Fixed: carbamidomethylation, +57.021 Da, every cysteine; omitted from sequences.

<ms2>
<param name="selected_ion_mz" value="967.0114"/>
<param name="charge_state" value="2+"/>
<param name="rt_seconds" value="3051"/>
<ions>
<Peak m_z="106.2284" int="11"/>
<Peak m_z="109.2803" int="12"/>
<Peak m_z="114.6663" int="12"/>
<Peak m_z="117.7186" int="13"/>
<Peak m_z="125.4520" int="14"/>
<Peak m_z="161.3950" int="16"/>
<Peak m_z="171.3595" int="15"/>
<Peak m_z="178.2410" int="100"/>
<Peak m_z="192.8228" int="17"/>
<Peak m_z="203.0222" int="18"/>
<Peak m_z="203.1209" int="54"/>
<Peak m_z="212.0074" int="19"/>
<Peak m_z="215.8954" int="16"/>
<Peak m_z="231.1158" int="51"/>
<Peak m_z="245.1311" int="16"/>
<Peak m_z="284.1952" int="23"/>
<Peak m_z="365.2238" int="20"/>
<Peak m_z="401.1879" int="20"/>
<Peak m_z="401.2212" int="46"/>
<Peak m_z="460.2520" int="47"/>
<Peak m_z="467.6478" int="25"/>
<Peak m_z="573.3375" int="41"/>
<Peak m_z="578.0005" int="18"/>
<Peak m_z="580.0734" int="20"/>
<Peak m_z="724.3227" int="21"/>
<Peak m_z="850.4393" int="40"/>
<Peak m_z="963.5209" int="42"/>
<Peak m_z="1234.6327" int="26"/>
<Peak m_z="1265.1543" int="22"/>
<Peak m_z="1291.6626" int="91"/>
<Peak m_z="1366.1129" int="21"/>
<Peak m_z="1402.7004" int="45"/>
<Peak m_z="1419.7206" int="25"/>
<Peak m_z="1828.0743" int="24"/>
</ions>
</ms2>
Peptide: VMLGIQGGDVLNYINAQK - 99%
Modified residues: none
Chemical formula: C85H141N23O26S
Monoisotopic mass: 1932.0139 Da
Mass error: -2.9 ppm
Share of listed intensity explained: 55%
Cleavages seen: 9 of 17
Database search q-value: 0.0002
Order not fixed by the main ion series: V1-M2, L3-G4, G8-V10, N12-Y13, N15-K18
Peak identities: a2 = 203.12 | b2 = 231.12 | internal-ML = 245.13 | internal-LGI = 284.20 | b4 = 401.22 | y4 = 460.25 | y5 = 573.34 | y7 = 850.44 | y8 = 963.52 | y11 = 1234.63 | y12 = 1291.66 | y13-NH3 = 1402.70 | y13 = 1419.72

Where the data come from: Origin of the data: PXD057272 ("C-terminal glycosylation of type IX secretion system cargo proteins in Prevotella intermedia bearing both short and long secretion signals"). The biological material was derived from Prevotella intermedia ATCC 25611 = DSM 20706. Experimental condition: strain: ATCC 25611; medium: brain-heart infusion and tryptic soy broth with hemin, vitamin K and cysteine; time: 24 h growth. Protease used: trypsin. The peptide ions were fragmented by HCD; the mass spectrometer was Orbitrap Fusion Lumos.